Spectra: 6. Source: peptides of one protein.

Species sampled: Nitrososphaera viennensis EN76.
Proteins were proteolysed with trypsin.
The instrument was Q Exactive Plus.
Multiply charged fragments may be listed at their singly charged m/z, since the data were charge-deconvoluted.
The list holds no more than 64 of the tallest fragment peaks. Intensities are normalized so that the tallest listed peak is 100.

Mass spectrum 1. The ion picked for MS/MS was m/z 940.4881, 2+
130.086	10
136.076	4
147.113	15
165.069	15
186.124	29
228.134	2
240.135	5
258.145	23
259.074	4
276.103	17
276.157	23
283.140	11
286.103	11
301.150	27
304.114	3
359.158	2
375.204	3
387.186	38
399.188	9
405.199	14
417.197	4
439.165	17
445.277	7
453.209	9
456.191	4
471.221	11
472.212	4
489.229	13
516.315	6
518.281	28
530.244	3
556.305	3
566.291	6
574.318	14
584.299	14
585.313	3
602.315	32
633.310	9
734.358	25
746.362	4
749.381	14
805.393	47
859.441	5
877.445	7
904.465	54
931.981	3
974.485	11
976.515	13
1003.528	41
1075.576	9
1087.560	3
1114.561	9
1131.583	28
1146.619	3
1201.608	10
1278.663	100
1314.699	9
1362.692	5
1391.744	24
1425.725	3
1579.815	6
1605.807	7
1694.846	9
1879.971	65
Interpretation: GKDSTIFQVVATDIEEK - 99%
Peak assignments:
130.086	10	y_1-NH3
136.076	4	?
147.113	15	y_1
165.069	15	?
186.124	29	b_2
228.134	2	internal QV
240.135	5	?
258.145	23	y_2-H2O
259.074	4	?
276.103	17	?
276.157	23	y_2
283.140	11	b_3-H2O
286.103	11	internal DST-H2O
301.150	27	b_3
304.114	3	internal DST
359.158	2	?
375.204	3	internal FQV
387.186	38	y_3-H2O
399.188	9	?
405.199	14	y_3
417.197	4	internal DSTI
439.165	17	?
445.277	7	?
453.209	9	?
456.191	4	?
471.221	11	b_5-H2O
472.212	4	?
489.229	13	b_5
516.315	6	?
518.281	28	y_4
530.244	3	?
556.305	3	?
566.291	6	y_10++
574.318	14	a_6
584.299	14	b_6-H2O
585.313	3	?
602.315	32	b_6
633.310	9	y_5
734.358	25	y_6
746.362	4	?
749.381	14	b_7
805.393	47	y_7
859.441	5	b_8-H2O
877.445	7	b_8
904.465	54	y_8
931.981	3	p-NH3++
974.485	11	?
976.515	13	b_9
1003.528	41	y_9
1075.576	9	b_10
1087.560	3	?
1114.561	9	y_10-NH3
1131.583	28	y_10
1146.619	3	b_11
1201.608	10	?
1278.663	100	y_11
1314.699	9	?
1362.692	5	b_13
1391.744	24	y_12
1425.725	3	?
1579.815	6	y_14
1605.807	7	?
1694.846	9	y_15
1879.971	65	p

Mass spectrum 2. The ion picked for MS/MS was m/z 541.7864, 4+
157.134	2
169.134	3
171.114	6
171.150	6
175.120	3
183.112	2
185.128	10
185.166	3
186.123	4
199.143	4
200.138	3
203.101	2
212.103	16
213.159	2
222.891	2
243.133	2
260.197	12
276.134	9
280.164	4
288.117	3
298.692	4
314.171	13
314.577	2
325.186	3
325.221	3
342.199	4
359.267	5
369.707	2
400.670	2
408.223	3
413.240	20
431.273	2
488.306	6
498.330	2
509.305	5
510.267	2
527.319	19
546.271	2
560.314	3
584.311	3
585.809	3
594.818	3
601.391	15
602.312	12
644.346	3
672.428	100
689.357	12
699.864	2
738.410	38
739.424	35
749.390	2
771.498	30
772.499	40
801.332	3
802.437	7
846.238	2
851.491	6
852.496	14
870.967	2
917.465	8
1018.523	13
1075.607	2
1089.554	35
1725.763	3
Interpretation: GKDSTIFQVVATDIEEKQR - 99%
Peak assignments:
157.134	2	?
169.134	3	?
171.114	6	?
171.150	6	?
175.120	3	y_1
183.112	2	?
185.128	10	?
185.166	3	?
186.123	4	b_2
199.143	4	?
200.138	3	?
203.101	2	?
212.103	16	?
213.159	2	?
222.891	2	?
243.133	2	?
260.197	12	?
276.134	9	?
280.164	4	?
288.117	3	?
298.692	4	?
314.171	13	?
314.577	2	?
325.186	3	?
325.221	3	?
342.199	4	?
359.267	5	?
369.707	2	?
400.670	2	?
408.223	3	?
413.240	20	?
431.273	2	y_3
488.306	6	?
498.330	2	?
509.305	5	?
510.267	2	?
527.319	19	?
546.271	2	?
560.314	3	y_4
584.311	3	b_6-H2O
585.809	3	y_10-H2O++
594.818	3	y_10++
601.391	15	?
602.312	12	b_6
644.346	3	y_11++
672.428	100	?
689.357	12	y_5
699.864	2	y_12-NH3++
738.410	38	?
739.424	35	?
749.390	2	b_7
771.498	30	?
772.499	40	?
801.332	3	?
802.437	7	y_6
846.238	2	?
851.491	6	?
852.496	14	?
870.967	2	?
917.465	8	y_7
1018.523	13	y_8
1075.607	2	?
1089.554	35	y_9
1725.763	3	?

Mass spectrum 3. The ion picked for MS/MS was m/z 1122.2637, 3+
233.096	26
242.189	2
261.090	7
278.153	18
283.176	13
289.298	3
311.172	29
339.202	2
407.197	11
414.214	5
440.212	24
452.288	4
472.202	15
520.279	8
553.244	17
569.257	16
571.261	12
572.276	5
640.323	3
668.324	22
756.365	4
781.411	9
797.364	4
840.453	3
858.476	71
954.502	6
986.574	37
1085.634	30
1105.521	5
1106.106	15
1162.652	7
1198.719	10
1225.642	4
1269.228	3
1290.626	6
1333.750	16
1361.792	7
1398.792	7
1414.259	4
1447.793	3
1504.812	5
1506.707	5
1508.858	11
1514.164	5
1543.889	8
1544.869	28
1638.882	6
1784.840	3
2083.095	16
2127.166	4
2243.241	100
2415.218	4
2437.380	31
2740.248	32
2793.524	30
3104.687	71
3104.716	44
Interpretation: EMPNVEEVIIKTDTKEFYLVKPQIIEMK - 99%
Peak assignments:
233.096	26	a_2
242.189	2	?
261.090	7	b_2
278.153	18	y_2
283.176	13	?
289.298	3	?
311.172	29	internal PNV
339.202	2	internal PQI
407.197	11	y_3
414.214	5	?
440.212	24	internal PNVE
452.288	4	internal PQII
472.202	15	internal NVEE
520.279	8	y_4
553.244	17	b_5-H2O
569.257	16	internal PNVEE
571.261	12	b_5
572.276	5	?
640.323	3	?
668.324	22	internal PNVEEV
756.365	4	?
781.411	9	?
797.364	4	?
840.453	3	y_7-H2O
858.476	71	y_7
954.502	6	?
986.574	37	y_8
1085.634	30	y_9
1105.521	5	?
1106.106	15	y_18++
1162.652	7	y_19++
1198.719	10	y_10
1225.642	4	?
1269.228	3	?
1290.626	6	?
1333.750	16	?
1361.792	7	y_11
1398.792	7	?
1414.259	4	b_24-H2O++
1447.793	3	?
1504.812	5	?
1506.707	5	?
1508.858	11	y_12
1514.164	5	?
1543.889	8	?
1544.869	28	?
1638.882	6	?
1784.840	3	?
2083.095	16	y_17
2127.166	4	?
2243.241	100	?
2415.218	4	?
2437.380	31	y_20
2740.248	32	?
2793.524	30	?
3104.687	71	y_26
3104.716	44	?

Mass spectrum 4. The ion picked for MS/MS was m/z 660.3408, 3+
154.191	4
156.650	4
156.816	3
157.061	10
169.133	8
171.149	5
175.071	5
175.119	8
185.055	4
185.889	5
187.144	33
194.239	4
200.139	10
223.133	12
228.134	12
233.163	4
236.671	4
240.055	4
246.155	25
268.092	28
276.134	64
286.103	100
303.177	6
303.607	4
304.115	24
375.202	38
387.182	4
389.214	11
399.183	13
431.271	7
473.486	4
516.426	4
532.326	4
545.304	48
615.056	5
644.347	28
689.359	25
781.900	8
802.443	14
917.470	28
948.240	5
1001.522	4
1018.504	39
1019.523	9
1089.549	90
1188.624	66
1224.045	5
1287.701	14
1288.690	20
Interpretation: DSTIFQVVATDIEEKQR - 99%
Peak assignments:
154.191	4	?
156.650	4	?
156.816	3	?
157.061	10	?
169.133	8	?
171.149	5	?
175.071	5	a_2
175.119	8	y_1
185.055	4	b_2-H2O
185.889	5	?
187.144	33	?
194.239	4	?
200.139	10	internal QV-CO
223.133	12	?
228.134	12	internal QV
233.163	4	?
236.671	4	?
240.055	4	?
246.155	25	?
268.092	28	?
276.134	64	internal FQ
286.103	100	b_3-H2O
303.177	6	y_2
303.607	4	?
304.115	24	b_3
375.202	38	internal FQV
387.182	4	?
389.214	11	?
399.183	13	b_4-H2O
431.271	7	y_3
473.486	4	?
516.426	4	?
532.326	4	?
545.304	48	?
615.056	5	?
644.347	28	y_11++
689.359	25	y_5
781.900	8	y_13++
802.443	14	y_6
917.470	28	y_7
948.240	5	?
1001.522	4	?
1018.504	39	y_8
1019.523	9	?
1089.549	90	y_9
1188.624	66	y_10
1224.045	5	?
1287.701	14	y_11
1288.690	20	?

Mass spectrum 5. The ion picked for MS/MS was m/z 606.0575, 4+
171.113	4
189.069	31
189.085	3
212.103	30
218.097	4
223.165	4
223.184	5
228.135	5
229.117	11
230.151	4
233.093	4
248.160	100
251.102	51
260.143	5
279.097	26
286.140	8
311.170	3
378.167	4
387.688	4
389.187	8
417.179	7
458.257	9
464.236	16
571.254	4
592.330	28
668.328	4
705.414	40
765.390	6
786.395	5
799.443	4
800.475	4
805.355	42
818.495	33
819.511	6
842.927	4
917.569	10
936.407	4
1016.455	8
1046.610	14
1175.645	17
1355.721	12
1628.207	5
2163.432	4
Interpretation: MGLDMKEMPNVEEVIIKTDTK - 99%
Peak assignments:
171.113	4	internal GL
189.069	31	b_2
189.085	3	?
212.103	30	internal PN
218.097	4	?
223.165	4	?
223.184	5	?
228.135	5	?
229.117	11	internal LD
230.151	4	y_2-H2O
233.093	4	?
248.160	100	y_2
251.102	51	?
260.143	5	internal MK
279.097	26	?
286.140	8	internal GLD
311.170	3	internal PNV
378.167	4	?
387.688	4	?
389.187	8	a_4
417.179	7	b_4
458.257	9	internal IKTD
464.236	16	y_4
571.254	4	?
592.330	28	y_5
668.328	4	internal PNVEEV
705.414	40	y_6
765.390	6	?
786.395	5	?
799.443	4	?
800.475	4	y_7-H2O
805.355	42	b_7
818.495	33	y_7
819.511	6	?
842.927	4	?
917.569	10	y_8
936.407	4	b_8
1016.455	8	?
1046.610	14	y_9
1175.645	17	y_10
1355.721	12	?
1628.207	5	?
2163.432	4	?

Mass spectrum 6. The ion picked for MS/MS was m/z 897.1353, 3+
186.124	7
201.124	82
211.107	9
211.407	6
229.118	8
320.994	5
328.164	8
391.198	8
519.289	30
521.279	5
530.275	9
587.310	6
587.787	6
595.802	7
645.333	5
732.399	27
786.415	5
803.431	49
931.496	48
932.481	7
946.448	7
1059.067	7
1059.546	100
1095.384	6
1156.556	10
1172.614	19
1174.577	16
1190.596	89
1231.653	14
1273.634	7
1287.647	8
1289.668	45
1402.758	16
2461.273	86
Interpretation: EVPTFKEDDILLVMQQANVSREK - 99%
Peak assignments:
186.124	7	?
201.124	82	a_2
211.107	9	b_2-H2O
211.407	6	?
229.118	8	b_2
320.994	5	?
328.164	8	internal QQA
391.198	8	?
519.289	30	y_4
521.279	5	y_9-H2O++
530.275	9	y_9++
587.310	6	?
587.787	6	b_10++
595.802	7	y_10++
645.333	5	y_11++
732.399	27	y_6
786.415	5	y_7-NH3
803.431	49	y_7
931.496	48	y_8
932.481	7	?
946.448	7	b_8
1059.067	7	?
1059.546	100	y_9
1095.384	6	?
1156.556	10	b_10-H2O
1172.614	19	?
1174.577	16	b_10
1190.596	89	y_10
1231.653	14	?
1273.634	7	?
1287.647	8	b_11
1289.668	45	y_11
1402.758	16	y_12
2461.273	86	y_21

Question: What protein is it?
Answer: Nascent polypeptide-associated complex protein (nac, A0A060HKS4).

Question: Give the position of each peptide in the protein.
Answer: MGLDMKEMPNVEEVIIKTDTK (15-35), EMPNVEEVIIKTDTKEFYLVKPQIIEMK (21-48), GKDSTIFQVVATDIEEK (49-65), GKDSTIFQVVATDIEEKQR (49-67), DSTIFQVVATDIEEKQR (51-67), EVPTFKEDDILLVMQQANVSREK (68-90).

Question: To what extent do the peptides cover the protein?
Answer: The coverage comes to 76 of 111 residues, or 68%.